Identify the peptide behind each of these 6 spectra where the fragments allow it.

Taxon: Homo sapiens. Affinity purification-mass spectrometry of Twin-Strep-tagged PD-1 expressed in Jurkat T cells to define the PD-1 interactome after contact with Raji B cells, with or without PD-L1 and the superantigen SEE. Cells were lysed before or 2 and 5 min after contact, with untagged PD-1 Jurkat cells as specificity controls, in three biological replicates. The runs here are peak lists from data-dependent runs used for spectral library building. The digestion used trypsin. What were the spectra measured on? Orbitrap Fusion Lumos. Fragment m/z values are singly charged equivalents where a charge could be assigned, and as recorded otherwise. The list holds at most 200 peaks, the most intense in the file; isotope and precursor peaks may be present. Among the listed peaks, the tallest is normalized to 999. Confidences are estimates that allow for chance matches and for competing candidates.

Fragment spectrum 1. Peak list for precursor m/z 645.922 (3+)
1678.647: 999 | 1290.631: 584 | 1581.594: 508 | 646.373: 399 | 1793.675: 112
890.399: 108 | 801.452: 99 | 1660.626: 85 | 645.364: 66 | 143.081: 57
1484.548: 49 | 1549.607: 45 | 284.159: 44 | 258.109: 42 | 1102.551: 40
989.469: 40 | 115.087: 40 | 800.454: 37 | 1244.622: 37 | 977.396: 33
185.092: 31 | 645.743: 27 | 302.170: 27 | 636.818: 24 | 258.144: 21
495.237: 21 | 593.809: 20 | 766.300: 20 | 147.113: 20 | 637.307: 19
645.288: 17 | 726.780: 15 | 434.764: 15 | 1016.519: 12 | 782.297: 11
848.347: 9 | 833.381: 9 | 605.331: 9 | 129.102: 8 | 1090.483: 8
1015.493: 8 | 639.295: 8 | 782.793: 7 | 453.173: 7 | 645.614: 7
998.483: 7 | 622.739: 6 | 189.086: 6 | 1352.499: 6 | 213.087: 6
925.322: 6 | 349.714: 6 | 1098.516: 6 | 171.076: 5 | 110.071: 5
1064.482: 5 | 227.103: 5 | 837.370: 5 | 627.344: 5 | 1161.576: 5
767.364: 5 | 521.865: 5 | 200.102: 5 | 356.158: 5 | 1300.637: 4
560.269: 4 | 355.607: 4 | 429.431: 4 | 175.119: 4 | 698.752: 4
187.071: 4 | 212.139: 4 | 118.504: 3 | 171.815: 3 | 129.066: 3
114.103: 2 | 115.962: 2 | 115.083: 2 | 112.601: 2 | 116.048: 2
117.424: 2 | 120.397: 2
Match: none found

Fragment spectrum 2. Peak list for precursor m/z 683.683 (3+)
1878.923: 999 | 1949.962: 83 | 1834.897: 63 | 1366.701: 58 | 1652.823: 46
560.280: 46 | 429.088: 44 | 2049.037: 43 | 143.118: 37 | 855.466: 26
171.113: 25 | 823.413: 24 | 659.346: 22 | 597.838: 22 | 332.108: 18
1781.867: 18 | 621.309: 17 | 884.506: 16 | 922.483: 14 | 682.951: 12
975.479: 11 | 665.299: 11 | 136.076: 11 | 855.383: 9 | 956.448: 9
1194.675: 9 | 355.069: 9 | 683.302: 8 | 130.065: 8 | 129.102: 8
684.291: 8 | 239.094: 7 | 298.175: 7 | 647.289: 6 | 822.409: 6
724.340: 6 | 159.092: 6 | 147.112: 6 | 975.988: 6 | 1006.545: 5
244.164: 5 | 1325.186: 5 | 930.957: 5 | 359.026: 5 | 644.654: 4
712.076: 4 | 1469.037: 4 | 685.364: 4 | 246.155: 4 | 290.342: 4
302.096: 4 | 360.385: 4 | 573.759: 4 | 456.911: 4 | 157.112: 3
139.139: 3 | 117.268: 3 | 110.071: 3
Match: none found

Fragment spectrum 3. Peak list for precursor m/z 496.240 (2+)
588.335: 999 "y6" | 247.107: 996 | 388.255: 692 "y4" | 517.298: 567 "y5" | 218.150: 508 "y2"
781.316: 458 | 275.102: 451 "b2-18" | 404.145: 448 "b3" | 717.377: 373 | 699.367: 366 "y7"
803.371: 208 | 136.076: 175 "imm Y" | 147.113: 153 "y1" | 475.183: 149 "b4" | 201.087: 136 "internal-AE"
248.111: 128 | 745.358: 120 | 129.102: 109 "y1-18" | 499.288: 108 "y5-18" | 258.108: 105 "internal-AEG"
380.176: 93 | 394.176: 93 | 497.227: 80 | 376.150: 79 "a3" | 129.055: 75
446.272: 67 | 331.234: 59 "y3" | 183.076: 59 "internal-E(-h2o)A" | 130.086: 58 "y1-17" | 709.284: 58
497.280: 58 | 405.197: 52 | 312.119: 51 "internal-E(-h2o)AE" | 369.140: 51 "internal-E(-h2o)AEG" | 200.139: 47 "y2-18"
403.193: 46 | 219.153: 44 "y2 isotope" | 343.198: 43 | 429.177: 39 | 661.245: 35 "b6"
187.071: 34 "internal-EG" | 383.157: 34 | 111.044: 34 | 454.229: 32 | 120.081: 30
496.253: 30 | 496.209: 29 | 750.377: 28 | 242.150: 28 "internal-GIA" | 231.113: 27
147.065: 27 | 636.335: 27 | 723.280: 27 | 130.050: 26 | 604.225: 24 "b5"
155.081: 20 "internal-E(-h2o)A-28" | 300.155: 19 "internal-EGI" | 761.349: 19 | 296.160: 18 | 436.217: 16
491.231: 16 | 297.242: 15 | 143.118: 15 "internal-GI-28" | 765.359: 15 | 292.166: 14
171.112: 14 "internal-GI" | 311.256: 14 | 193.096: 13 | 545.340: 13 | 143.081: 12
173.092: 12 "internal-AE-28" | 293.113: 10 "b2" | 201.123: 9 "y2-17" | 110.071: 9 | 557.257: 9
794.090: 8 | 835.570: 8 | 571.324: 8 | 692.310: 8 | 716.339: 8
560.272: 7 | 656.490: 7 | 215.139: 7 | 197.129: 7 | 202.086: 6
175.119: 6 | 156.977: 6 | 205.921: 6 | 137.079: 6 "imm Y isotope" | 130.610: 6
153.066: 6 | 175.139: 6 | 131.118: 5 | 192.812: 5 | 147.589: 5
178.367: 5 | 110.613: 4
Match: EYE(-h2o)AEGIAK 0.60; E(-h2o)YEAEGIAK 0.25
These differ only in where the modification sits.

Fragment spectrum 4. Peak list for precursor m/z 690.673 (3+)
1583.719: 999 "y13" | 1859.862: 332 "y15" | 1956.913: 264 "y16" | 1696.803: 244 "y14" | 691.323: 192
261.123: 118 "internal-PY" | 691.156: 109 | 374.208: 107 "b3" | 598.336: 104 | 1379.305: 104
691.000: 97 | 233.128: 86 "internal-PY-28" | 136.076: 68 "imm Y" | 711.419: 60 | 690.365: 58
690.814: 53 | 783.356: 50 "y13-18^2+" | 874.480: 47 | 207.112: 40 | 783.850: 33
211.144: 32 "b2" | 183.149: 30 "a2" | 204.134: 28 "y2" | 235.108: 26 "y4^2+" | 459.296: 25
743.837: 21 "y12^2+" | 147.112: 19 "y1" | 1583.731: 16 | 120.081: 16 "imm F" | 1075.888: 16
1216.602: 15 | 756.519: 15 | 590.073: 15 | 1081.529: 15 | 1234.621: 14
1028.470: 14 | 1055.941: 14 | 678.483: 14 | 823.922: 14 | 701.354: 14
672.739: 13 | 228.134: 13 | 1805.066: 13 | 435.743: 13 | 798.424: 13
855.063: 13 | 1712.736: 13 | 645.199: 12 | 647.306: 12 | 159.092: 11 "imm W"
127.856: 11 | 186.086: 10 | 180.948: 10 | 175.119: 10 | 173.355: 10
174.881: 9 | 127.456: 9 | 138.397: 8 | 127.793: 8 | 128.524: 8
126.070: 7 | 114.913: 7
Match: IPYLPITNFNQNWQDGK and a sodium ion in place of a proton (+21.982 Da), position not fixed by the fragments 0.90

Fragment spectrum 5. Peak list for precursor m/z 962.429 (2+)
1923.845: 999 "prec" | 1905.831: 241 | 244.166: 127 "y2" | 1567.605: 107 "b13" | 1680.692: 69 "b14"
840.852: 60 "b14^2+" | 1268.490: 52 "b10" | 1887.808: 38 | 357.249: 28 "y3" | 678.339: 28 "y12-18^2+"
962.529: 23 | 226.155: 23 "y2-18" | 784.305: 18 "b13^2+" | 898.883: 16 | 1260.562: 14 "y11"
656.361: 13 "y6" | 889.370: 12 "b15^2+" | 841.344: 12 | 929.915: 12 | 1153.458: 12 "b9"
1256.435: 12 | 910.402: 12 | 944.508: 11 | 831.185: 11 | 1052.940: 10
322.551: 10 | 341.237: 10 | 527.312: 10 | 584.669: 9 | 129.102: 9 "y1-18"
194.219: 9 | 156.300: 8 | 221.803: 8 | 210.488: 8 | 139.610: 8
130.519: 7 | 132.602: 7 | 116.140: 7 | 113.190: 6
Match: NEC(cam)FLSHKDDSPDLPK with a sodium ion in place of a proton (+21.982 Da) (unlocalised) 0.40

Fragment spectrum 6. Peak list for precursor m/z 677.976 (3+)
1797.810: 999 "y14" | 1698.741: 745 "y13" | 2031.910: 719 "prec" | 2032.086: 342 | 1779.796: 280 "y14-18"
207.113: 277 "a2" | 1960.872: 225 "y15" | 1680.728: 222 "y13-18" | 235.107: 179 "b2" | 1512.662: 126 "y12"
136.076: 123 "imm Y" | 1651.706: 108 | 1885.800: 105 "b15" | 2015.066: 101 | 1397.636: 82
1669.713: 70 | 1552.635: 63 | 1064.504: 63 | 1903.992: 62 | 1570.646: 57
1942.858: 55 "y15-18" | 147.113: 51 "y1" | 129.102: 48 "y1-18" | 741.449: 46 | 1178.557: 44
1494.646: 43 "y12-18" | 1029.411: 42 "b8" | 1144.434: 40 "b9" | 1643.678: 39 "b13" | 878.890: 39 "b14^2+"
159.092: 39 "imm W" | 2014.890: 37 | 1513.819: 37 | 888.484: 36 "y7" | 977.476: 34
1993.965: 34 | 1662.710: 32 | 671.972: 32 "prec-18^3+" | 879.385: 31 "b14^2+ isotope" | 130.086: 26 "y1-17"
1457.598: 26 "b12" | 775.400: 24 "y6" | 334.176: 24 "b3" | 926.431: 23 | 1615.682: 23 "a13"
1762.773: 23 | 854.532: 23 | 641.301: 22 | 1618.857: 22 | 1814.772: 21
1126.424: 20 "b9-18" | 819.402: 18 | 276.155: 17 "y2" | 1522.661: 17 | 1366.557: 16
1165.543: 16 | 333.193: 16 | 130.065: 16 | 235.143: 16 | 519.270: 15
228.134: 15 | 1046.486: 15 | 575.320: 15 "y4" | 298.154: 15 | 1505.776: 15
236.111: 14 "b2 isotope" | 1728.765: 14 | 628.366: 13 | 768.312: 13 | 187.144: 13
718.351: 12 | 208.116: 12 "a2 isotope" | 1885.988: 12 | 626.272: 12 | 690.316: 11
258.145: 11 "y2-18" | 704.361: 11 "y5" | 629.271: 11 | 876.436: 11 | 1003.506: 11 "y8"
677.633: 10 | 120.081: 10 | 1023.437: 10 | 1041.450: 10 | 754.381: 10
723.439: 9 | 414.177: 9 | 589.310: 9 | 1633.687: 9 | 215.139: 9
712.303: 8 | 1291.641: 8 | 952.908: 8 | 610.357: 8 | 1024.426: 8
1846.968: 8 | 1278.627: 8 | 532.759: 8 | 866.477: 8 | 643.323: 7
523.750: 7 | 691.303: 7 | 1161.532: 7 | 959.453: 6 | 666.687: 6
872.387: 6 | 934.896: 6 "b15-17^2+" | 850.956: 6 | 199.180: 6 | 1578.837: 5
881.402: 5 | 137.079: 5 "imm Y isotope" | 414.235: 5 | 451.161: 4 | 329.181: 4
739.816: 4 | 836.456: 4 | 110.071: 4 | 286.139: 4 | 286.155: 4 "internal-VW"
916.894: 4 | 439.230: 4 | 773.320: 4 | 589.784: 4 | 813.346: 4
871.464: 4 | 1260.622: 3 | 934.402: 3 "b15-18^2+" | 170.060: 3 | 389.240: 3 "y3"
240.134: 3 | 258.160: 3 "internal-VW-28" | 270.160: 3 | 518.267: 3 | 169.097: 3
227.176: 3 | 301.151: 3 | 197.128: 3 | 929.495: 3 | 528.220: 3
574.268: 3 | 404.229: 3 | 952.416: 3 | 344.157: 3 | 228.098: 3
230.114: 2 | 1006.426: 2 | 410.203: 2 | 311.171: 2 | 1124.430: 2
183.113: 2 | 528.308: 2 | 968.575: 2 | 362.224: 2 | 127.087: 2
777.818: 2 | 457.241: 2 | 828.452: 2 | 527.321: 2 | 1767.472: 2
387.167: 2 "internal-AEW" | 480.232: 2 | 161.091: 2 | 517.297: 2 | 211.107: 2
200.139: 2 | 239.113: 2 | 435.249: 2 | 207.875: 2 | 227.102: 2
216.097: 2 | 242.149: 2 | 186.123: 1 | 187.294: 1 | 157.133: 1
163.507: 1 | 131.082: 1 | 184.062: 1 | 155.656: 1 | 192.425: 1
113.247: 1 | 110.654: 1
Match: AYVWDNNKDLAEWLEK with a calcium ion in place of two protons (+37.947 Da) (unlocalised) 0.90